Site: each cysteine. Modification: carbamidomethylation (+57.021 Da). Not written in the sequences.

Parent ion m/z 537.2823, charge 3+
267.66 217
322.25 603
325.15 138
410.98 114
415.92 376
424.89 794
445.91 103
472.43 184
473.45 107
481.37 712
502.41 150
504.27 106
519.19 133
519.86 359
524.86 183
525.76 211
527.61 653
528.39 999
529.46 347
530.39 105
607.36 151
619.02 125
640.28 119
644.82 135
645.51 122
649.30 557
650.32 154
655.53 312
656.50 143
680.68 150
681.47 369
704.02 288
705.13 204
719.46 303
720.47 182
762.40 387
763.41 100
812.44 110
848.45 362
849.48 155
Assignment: TATHPVLQIDPDFR
Certainty: 0.99
Chemical formula: C72H112N20O22
Calculated mass: 1608.8260 Da
Mass error: -0.6 ppm
Backbone bonds with an ion: 7 of 13
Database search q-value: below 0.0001
Precursor neutral mass: 1608.825 Da
Stretches of unproven order: T1-A2, T3-V6, P11-D12, F13-R14
Fragment matches: 322.25 [y2]; 267.66 [y4^2+]; 649.30 [y5]; 325.15 [y5^2+]; 762.40 [y6]; 445.91 [y7^2+]; 502.41 [y8^2+]; 719.46 [y12^2+]; 607.36 [b6]; 848.45 [b8]; 424.89 [b8^2+]; 481.37 [b9^2+]; 644.82 [b12^2+]; 415.92 [b8-H2O^2+]; 472.43 [b9-H2O^2+]; 650.32 [y5 13C]; 763.41 [y6 13C]; 849.48 [b8 13C]

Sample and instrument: Sample source (organism): Magallana gigas. Sample conditions: material: gill mitochondria; extract: phosphoprotein-enriched mitochondrial proteins. Proteolysis: trypsin. Fragment tolerance: 0.5 m/z.